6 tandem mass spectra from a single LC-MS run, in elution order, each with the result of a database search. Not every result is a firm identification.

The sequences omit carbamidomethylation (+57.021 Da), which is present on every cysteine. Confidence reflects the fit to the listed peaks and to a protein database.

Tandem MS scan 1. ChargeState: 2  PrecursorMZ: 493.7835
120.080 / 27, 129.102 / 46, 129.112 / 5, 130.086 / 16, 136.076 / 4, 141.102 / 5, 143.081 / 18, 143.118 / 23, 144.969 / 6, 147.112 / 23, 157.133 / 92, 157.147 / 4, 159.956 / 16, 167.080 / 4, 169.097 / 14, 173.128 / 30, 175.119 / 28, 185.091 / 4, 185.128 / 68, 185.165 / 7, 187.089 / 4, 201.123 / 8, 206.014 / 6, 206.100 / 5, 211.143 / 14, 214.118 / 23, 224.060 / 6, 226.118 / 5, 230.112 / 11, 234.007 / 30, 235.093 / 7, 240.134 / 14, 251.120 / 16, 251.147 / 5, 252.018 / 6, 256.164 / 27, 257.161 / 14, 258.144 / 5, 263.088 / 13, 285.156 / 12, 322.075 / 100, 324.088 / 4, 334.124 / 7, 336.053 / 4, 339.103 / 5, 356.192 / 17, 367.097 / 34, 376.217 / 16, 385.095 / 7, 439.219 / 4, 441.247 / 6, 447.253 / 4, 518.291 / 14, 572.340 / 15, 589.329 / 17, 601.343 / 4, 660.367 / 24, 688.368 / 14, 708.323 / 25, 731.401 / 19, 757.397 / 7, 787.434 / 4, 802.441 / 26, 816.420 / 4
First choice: none found

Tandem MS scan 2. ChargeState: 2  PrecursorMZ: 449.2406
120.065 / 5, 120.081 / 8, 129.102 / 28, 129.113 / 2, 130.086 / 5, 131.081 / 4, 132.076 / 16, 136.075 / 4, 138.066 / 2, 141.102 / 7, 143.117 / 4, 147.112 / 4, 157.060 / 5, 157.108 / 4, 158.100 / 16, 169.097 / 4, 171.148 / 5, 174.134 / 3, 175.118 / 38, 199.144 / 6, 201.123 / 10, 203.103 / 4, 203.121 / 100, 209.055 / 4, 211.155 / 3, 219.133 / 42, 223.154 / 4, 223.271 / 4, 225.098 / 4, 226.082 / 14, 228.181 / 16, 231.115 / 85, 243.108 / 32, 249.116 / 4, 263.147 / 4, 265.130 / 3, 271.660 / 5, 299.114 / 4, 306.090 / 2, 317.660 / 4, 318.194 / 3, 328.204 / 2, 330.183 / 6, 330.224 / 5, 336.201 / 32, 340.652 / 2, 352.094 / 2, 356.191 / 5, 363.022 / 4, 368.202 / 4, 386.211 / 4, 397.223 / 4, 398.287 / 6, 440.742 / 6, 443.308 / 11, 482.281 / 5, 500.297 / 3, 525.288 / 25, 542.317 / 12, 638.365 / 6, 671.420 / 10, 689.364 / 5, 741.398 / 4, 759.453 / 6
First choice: no peptide assigned

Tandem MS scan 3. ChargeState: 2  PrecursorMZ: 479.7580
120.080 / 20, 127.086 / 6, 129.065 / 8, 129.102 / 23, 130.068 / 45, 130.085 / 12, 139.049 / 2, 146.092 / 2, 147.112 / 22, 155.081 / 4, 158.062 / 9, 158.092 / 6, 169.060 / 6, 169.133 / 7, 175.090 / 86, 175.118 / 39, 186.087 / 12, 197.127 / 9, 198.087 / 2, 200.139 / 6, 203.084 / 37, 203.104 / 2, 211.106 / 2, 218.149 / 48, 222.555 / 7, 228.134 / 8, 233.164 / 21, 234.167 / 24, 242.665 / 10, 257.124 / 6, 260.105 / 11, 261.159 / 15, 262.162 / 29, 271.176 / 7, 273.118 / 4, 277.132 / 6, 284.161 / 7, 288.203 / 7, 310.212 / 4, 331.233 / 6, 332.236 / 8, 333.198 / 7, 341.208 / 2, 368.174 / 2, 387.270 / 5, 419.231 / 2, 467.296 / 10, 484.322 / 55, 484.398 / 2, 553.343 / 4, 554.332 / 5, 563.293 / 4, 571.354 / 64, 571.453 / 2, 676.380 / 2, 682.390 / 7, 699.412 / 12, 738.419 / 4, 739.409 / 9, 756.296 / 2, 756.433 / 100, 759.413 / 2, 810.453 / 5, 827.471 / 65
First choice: unidentified

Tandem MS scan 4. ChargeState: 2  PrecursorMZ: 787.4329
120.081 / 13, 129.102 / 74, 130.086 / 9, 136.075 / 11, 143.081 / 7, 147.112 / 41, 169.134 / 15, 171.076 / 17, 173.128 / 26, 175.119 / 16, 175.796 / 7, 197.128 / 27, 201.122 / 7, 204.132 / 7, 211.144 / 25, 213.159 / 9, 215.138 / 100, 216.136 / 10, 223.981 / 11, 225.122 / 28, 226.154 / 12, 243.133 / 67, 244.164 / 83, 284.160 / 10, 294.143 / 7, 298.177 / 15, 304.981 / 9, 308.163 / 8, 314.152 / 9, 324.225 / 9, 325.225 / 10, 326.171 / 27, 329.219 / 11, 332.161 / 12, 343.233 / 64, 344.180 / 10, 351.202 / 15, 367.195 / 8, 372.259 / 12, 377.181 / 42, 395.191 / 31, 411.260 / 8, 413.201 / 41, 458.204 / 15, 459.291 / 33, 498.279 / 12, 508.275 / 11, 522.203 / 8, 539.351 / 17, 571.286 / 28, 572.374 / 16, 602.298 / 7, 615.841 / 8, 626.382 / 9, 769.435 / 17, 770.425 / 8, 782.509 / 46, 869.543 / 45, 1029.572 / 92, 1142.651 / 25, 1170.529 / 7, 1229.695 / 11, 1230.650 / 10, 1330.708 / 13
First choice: none found

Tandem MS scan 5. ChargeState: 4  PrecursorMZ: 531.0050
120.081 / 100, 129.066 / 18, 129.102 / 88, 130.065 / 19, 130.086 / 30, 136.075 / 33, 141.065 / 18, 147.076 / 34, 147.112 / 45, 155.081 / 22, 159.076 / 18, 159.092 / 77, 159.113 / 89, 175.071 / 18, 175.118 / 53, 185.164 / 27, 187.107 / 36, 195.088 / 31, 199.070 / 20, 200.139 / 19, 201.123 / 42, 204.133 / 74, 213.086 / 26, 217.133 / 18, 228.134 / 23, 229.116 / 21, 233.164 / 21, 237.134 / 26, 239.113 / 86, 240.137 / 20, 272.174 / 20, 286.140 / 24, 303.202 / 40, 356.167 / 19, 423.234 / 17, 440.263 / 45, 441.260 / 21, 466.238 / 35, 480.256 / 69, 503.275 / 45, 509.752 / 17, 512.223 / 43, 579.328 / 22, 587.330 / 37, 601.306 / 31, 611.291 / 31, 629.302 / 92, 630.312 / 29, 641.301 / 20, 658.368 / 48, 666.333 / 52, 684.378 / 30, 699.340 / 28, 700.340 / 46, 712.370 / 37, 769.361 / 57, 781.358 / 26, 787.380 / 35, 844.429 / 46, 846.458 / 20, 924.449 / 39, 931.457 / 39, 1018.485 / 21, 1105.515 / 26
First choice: no peptide assigned

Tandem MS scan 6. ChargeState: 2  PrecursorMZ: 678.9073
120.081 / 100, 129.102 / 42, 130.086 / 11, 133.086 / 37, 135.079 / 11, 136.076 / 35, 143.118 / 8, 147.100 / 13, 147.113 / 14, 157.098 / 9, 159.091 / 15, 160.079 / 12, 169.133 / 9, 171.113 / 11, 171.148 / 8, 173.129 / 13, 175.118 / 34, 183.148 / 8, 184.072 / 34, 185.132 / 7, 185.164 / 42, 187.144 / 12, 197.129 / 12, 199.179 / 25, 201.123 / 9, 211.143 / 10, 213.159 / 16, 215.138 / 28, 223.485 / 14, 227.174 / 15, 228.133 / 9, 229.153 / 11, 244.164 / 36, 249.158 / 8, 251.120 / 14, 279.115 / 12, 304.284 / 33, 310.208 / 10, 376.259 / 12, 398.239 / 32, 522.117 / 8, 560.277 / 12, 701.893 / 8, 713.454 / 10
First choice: no confident match

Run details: The sample comes from Mus musculus. Sample details: material: male germ cells; fraction: fraction 5. Digestion of the proteins employed trypsin. The instrument in this experiment was Q Exactive HF; ions were fragmented by HCD.